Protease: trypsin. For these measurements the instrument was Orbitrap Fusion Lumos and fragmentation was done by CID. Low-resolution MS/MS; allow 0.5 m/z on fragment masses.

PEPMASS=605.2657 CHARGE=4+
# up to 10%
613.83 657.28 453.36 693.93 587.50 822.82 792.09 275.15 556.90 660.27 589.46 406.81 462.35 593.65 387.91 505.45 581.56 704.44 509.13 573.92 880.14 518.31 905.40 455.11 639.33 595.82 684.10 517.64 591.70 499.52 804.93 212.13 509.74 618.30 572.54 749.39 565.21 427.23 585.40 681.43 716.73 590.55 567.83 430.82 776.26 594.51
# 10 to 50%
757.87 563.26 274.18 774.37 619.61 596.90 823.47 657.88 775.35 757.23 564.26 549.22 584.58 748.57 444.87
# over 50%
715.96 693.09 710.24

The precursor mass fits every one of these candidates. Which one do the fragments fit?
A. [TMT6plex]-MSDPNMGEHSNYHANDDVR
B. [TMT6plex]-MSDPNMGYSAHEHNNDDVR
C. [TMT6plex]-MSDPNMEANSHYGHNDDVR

Answer: C

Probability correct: 99%
Fragment assignments:
274.18: y2
618.30: y5
556.90: y9++
657.28: y11++
693.09: y12++
822.82: y14++
549.22: y14+++
619.61: y16+++
563.26: b3
660.27: b4
774.37: b5
905.40: b6
453.36: b6++
715.96: b17+++
757.23: y13++ or b5-NH3
564.26: b3 13C
775.35: b5 13C